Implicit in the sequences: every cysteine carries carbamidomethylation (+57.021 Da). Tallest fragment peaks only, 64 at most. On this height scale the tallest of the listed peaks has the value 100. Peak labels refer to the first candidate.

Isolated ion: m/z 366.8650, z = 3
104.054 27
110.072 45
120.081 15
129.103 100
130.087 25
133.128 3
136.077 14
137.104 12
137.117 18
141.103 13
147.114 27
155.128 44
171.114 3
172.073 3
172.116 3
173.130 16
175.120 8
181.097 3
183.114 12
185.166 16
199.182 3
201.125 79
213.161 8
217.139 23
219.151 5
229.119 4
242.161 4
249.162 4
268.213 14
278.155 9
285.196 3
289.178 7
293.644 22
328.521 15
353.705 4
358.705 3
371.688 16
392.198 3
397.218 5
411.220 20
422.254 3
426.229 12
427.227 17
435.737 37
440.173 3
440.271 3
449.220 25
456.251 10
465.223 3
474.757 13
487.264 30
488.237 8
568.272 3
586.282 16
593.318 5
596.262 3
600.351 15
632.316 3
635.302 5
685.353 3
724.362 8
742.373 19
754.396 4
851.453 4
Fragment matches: 147.11 [y1], 278.16 [y2], 392.20 [y3], 449.22 [y4], 586.28 [y5], 293.64 [y5^2+], 685.35 [y6], 742.37 [y7], 371.69 [y7^2+], 435.74 [y8^2+], 328.52 [y9^3+], 229.12 [b2], 411.22 [b8^2+], 129.10 [y1-H2O], 130.09 [y1-NH3], 427.23 [y8-NH3^2+], 201.13 [a2], 172.07 [internal GN], 285.20 [internal KGV], 422.25 [internal KGVH], 440.17 [internal HGNM], 104.05 [imm(M)], 110.07 [imm(H)]
Candidate: DLKGVHGNMK
Assignment confidence: 0.99
PTMs: none | Monoisotopic mass: 1097.5652 Da | Matched intensity: 57% | Organism: Homo sapiens | Precursor neutral mass: 1097.573 Da

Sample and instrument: Sample source (organism): Homo sapiens. Experimental condition: extract: whole proteome; method: triplex SILAC (light/medium/heavy), basic reversed-phase fractionation, Q Exactive; silac mix: light DMSO, medium lenalidomide 1 uM, heavy lenalidomide 10 uM; fraction: 16. The peptides result from digestion with trypsin. Fragmented by HCD.